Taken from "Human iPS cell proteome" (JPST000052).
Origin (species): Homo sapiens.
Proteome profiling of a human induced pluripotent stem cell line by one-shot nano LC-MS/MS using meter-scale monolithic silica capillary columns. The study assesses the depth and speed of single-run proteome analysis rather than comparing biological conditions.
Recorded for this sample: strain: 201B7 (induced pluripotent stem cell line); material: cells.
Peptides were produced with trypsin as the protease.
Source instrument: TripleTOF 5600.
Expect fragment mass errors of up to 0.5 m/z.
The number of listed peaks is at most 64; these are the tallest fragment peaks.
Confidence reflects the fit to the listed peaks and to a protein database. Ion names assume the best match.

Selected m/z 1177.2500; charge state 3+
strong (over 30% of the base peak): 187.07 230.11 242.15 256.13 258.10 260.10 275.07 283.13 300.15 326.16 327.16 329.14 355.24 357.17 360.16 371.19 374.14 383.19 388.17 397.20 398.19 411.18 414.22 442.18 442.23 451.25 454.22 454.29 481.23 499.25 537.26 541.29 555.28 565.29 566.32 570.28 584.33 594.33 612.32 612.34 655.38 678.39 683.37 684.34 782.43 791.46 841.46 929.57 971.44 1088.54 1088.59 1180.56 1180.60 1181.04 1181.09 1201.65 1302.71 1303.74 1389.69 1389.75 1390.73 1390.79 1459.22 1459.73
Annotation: {"y3": 329.14, "y4": 442.23, "y5": 555.28, "y6": 612.34, "y8": 782.43, "b5": 566.32, "b21++": 1201.65, "b26++": 1459.73, "y6-H2O": 594.33, "a2": 187.07}
Top candidate: ITYSTPPVANLYTC(cam)INNIQHTGEC(cam)AVGLLGPR [0.90] or AAGELGIAVC(cam)NIPSAAVEETADSTIC(cam)HILNLYR as its M+1 isotope [0.05]
Modified residues: carbamidomethylation on C14 and carbamidomethylation on C24
Precursor mass error: -6.0 ppm
Bonds covered: 7 of 31
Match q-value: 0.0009
Neutral mass: 3528.728 Da